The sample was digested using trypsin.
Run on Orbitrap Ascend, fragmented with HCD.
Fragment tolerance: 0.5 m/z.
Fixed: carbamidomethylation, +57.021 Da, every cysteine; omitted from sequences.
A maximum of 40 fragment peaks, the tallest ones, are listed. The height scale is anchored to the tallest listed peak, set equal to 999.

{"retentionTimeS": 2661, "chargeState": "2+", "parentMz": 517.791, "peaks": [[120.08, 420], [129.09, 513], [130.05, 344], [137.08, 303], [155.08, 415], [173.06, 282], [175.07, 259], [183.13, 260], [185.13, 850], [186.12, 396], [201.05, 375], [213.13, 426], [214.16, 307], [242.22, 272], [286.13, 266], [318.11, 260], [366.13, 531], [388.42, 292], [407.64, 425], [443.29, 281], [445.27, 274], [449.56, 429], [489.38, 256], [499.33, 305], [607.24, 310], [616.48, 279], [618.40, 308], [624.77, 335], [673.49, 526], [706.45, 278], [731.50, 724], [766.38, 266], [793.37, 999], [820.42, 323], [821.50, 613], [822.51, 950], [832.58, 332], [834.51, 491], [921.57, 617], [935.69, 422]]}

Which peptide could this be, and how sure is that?
LSAFGQIYK(+8), 98%

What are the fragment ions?
imm F (120.08) | y1-H2O (137.08) | y1 (155.08) | a2 (173.06) | b2-H2O (183.13) | b2 (201.05) | y2 (318.11) | y5 (616.48) | y7 (834.51) | y8 (921.57)

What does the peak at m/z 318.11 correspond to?
The identity of the m/z 318.11 peak is y2: the last 2 residues (YK), charge 1+.

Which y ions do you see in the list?
y1, y2, y5, y7 and y8.

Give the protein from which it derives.
Spermatid perinuclear RNA-binding protein (STRBP, Q96SI9), residues 316 to 324.

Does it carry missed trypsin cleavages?
No.